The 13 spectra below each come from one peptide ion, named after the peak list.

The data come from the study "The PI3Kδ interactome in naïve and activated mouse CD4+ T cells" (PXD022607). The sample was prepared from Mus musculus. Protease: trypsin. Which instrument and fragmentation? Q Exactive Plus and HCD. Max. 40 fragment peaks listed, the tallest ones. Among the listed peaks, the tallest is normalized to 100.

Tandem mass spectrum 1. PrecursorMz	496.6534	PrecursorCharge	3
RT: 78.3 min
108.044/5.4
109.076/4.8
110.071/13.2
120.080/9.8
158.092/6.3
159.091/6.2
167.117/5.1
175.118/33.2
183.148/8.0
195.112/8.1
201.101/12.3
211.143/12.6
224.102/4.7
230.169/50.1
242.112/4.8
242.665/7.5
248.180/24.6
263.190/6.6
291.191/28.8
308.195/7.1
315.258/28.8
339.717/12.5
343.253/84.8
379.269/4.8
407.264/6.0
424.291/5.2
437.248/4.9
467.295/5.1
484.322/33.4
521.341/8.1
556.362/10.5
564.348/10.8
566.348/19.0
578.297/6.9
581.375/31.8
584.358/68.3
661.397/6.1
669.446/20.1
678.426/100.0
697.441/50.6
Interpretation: (+229.16)-IPGSIIPPPLVR, probability 99%
Ions assigned:
y1-NH3 158.092
internal PP-CO 167.117
y1 175.118
internal IP-CO 183.148
internal PP 195.112
internal IP 211.143
internal PGS-H2O 224.102
intact tag 230.169
internal PGS 242.112
y4^2 242.665
y5^2 291.191
internal IPP 308.195
a1 315.258
y6^2 339.717
b1 343.253
internal PPLV 407.264
y4-NH3 467.295
y4 484.322
a4 556.362
y5-NH3 564.348
b4-H2O 566.348
y5 581.375
b4 584.358
y6-NH3 661.397
a5 669.446
y6 678.426
b5 697.441

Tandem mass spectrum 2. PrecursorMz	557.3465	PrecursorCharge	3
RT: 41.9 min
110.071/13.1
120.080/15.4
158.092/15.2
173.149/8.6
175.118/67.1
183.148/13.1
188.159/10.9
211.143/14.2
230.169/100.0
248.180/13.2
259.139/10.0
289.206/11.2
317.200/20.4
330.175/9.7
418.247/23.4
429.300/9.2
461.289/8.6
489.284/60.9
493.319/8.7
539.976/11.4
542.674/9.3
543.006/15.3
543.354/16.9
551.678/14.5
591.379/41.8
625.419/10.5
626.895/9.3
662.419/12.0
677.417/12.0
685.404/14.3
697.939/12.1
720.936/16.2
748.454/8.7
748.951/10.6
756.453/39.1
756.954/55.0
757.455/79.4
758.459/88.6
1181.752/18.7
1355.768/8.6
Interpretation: (+229.16)-STAPVAK(+229.16)PLATR, probability 99%
Ions assigned:
y1-NH3 158.092
y1 175.118
internal PL-CO 183.148
internal PL 211.143
intact tag 230.169
y2-NH3 259.139
a1 289.206
b1 317.200
y3-NH3 330.175
b2 418.247
internal AK(+229.16) 429.300
a3 461.289
b3 489.284
y7^2 493.319
y9^2 591.379
internal PVAK(+229.16) 625.419
y10^2 626.895
b9^2 662.419
y11^2 677.417
b5 685.404
b10^2 697.939
b11^2 748.454
b11^2 isotope 748.951
y9 1181.752

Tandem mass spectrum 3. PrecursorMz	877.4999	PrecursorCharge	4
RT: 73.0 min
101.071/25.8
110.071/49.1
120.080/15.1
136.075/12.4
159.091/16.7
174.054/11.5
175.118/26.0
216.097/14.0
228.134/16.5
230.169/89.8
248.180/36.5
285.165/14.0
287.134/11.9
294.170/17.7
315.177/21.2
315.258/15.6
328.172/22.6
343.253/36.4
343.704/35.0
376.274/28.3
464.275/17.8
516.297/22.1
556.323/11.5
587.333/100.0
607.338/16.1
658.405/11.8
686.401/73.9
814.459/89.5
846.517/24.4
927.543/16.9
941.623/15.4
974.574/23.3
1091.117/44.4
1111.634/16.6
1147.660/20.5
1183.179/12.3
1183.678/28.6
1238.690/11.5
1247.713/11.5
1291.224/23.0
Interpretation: (+229.16)-GQTAVQISQALGLNK(+229.16)EEGIHQGFQLLLR, probability 90%
Ions assigned:
imm(Q) 101.071
imm(H) 110.071
imm(F) 120.080
y1 175.118
internal SQ 216.097
internal VQ 228.134
intact tag 230.169
internal SQA 287.134
b3 516.297
y9^2 556.323
b4 587.333
a5 658.405
b5 686.401
b6 814.459
y7 846.517
b7 927.543
y8 974.574
y17^2 1091.117
y9 1111.634
y18^2 1147.660
y19^2 1183.179
y19^2 isotope 1183.678
y20-NH3^2 1238.690

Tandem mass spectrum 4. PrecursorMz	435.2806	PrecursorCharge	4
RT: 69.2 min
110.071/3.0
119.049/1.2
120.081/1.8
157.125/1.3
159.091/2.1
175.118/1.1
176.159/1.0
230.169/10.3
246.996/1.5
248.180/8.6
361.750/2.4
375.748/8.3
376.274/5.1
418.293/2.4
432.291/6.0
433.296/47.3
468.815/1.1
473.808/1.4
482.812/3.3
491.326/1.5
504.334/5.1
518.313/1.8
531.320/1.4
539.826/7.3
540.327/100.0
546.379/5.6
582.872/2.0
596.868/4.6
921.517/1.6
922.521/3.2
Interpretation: (+229.16)-YK(+229.16)ITDIIGK(+229.16), probability 99%
Ions assigned:
intact tag 230.169
b2^2 375.748
y1 376.274
b3^2 432.291
y2 433.296
b4-H2O^2 473.808
b4^2 482.812
b5-H2O^2 531.320
b5^2 540.327
y3 546.379
b6^2 596.868

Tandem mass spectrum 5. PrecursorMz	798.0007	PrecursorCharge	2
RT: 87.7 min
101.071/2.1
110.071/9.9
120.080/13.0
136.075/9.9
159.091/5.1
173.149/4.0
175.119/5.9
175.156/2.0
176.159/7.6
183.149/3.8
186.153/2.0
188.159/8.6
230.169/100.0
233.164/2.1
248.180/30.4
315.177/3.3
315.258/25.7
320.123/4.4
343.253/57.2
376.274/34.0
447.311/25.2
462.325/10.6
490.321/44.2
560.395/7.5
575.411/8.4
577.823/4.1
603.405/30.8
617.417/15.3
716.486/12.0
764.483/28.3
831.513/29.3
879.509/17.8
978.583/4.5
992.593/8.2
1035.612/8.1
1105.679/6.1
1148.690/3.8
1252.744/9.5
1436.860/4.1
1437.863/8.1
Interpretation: (+229.16)-LFLIDFGLAK(+229.16), probability 99%
Ions assigned:
imm(F) 120.080
intact tag 230.169
a1 315.258
internal DFG 320.123
b1 343.253
y1 376.274
y2 447.311
a2 462.325
b2 490.321
y3 560.395
a3 575.411
b3 603.405
y4 617.417
b4 716.486
y5 764.483
b5 831.513
y6 879.509
b6 978.583
y7 992.593
b7 1035.612
y8 1105.679
b8 1148.690
y9 1252.744

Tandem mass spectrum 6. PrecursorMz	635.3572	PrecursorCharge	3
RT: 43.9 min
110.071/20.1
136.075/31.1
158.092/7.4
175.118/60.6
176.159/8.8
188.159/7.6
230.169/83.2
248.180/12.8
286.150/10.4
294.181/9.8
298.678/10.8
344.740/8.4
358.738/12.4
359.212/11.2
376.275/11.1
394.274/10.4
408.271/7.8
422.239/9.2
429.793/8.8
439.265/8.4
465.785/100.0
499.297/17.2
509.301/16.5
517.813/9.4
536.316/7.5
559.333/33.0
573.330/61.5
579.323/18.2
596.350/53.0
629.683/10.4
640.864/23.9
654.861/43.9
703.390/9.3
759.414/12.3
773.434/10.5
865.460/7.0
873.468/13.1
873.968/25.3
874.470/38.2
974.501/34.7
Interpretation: (+229.16)-EK(+229.16)VDSQYPPVQR, probability 99%
Ions assigned:
imm(Y) 136.075
y1-NH3 158.092
y1 175.118
intact tag 230.169
y2-NH3 286.150
internal PPV 294.181
y5^2 298.678
b2^2 358.738
b1 359.212
b3^2 408.271
internal PPVQ 422.239
b4^2 465.785
y4 499.297
b5^2 509.301
b6^2 573.330
y5-NH3 579.323
y5 596.350
prec-NH3^3 629.683
b7^2 654.861
b8^2 703.390
y6 759.414
y11^2 773.434
y8 974.501

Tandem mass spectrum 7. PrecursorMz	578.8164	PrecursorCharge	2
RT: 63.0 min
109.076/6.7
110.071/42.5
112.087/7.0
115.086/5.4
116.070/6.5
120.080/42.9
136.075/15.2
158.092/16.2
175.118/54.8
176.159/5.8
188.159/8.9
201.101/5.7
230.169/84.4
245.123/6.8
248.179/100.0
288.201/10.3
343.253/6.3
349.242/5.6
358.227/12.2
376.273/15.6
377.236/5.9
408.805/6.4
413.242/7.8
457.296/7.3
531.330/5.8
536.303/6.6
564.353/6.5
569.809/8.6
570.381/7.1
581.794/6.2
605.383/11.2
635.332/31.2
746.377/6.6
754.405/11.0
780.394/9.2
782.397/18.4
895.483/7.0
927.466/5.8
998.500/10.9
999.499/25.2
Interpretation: (+229.16)-FGSNFLSR, probability 99%
Ions assigned:
imm(R-NH3) 112.087
imm(F) 120.080
y1-NH3 158.092
y1 175.118
intact tag 230.169
y2-NH3 245.123
a1 349.242
b1 377.236
prec-H2O^2 569.809
b4 635.332
a5 754.405
y7 780.394
b5 782.397
b6 895.483

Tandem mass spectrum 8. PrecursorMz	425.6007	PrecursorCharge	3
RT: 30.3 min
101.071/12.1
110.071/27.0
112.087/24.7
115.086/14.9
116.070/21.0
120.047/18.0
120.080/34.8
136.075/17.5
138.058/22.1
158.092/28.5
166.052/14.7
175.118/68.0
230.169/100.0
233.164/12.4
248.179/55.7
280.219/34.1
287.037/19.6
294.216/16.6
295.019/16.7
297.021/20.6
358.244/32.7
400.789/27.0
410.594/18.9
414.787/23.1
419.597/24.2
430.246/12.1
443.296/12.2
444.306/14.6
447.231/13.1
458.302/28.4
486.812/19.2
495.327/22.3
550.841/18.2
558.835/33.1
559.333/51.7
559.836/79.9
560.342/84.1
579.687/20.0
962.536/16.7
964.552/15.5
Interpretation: (+229.16)-K(+229.16)QLSGQR, probability 98%
Ions assigned:
imm(Q) 101.071
imm(R-NH3) 112.087
y1-NH3 158.092
y1 175.118
intact tag 230.169
b1^2 294.216
b2^2 358.244
b3^2 414.787
prec-H2O^3 419.597
y4 447.231
b4^2 458.302
b5^2 486.812
b6^2 550.841

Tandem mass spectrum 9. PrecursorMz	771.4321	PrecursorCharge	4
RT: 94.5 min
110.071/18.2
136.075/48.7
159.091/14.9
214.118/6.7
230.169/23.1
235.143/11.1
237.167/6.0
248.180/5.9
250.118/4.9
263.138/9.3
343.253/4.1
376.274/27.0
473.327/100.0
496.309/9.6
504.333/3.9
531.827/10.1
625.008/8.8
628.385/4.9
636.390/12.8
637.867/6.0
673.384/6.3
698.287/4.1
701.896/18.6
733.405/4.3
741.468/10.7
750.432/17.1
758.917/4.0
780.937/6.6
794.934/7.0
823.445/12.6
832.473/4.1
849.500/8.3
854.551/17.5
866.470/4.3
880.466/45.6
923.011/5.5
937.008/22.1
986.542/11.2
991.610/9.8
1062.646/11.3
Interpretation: (+229.16)-LVEGILHAPDAGWGNLVYVVNYPK(+229.16), probability 99%
Ions assigned:
imm(H) 110.071
imm(Y) 136.075
imm(W) 159.091
internal VN 214.118
intact tag 230.169
internal VY-CO 235.143
y2^2 237.167
internal VY 263.138
b1 343.253
y1 376.274
y2 473.327
b7^2 496.309
b8^2 531.827
b4 628.385
y3 636.390
b10^2 637.867
b11^2 673.384
b12^2 701.896
y4-NH3 733.405
b5 741.468
y4 750.432
b13^2 794.934
b14^2 823.445
y5-NH3 832.473
y5 849.500
b6 854.551
b15^2 880.466
b16^2 937.008
b17^2 986.542
b7 991.610
b8 1062.646

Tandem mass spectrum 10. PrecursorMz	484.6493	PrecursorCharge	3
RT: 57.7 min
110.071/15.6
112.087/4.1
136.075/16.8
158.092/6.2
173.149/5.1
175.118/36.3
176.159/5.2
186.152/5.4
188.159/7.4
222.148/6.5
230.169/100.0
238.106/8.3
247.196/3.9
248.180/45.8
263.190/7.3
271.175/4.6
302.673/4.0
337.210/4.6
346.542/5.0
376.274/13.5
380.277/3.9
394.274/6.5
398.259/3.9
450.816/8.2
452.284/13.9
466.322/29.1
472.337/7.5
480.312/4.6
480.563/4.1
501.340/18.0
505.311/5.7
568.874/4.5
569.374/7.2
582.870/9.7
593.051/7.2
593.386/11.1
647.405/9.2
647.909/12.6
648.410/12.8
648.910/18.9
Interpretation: (+229.16)-SK(+229.16)IITYIR, probability 98%
Ions assigned:
imm(R-NH3) 112.087
imm(Y) 136.075
y1-NH3 158.092
y1 175.118
intact tag 230.169
y2-NH3 271.175
b3^2 394.274
b4^2 450.816
b5^2 501.340
b6^2 582.870

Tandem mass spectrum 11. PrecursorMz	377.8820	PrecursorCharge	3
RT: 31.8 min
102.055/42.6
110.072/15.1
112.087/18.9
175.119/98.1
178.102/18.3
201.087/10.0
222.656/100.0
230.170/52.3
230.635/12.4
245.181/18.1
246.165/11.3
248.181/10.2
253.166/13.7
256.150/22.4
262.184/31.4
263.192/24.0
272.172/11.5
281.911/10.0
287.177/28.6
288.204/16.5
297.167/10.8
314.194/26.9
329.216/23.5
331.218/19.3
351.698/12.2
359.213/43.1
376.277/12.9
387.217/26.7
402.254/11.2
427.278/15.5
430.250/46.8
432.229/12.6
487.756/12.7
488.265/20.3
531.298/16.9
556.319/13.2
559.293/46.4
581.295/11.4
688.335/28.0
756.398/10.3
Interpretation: (+229.16)-EAEEIRR, probability 99%
Ions assigned:
imm(E) 102.055
imm(R-NH3) 112.087
y1 175.119
internal AE 201.087
y3^2 222.656
intact tag 230.170
y4^2 287.177
y2-NH3 314.194
y2 331.218
y5^2 351.698
b1 359.213
y6^2 387.217
a2 402.254
y3-NH3 427.278
b2 430.250
a3 531.298
y4-NH3 556.319
b3 559.293
b4 688.335
y6-NH3 756.398

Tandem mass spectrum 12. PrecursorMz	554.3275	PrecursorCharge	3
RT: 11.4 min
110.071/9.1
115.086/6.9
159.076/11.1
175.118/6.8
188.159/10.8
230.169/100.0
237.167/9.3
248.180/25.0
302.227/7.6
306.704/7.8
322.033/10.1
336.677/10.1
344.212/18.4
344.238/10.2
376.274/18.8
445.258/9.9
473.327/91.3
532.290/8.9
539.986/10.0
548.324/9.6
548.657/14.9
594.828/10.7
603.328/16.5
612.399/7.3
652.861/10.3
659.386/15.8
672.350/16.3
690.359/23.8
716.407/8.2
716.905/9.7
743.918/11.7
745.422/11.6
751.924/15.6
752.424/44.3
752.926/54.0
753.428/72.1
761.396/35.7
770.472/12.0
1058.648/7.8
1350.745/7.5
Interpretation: (+229.16)-NTSASALSARPK(+229.16), probability 99%
Ions assigned:
internal SA 159.076
intact tag 230.169
y2^2 237.167
y3-NH3^2 306.704
b1 344.212
y1 376.274
b2 445.258
y2 473.327
b3 532.290
prec-H2O^3 548.324
prec-NH3^3 548.657
b10^2 594.828
b4 603.328
y3-NH3 612.399
y11^2 659.386
b5-H2O 672.350
b5 690.359
b6 761.396
y5-NH3 770.472
y8 1058.648

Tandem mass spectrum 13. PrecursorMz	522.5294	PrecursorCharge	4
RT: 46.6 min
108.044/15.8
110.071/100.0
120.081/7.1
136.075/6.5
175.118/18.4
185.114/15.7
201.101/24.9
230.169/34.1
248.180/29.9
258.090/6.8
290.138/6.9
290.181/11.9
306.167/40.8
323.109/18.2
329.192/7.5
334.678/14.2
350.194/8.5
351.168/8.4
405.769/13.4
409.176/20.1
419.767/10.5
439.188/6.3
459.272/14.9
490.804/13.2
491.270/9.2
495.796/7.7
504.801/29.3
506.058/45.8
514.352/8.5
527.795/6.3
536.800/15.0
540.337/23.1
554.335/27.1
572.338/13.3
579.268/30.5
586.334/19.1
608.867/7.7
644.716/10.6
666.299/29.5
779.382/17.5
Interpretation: (+229.16)-HK(+229.16)NM(+15.99)SVHLSPC(+57.02)FR, probability 99%
Ions assigned:
imm(H) 110.071
imm(F) 120.081
y1 175.118
intact tag 230.169
y4^2 290.138
b4^3 329.192
b3^2 419.767
b5-H2O^2 527.795
b5^2 536.800
y4 579.268
b6^2 586.334
y5 666.299
y6 779.382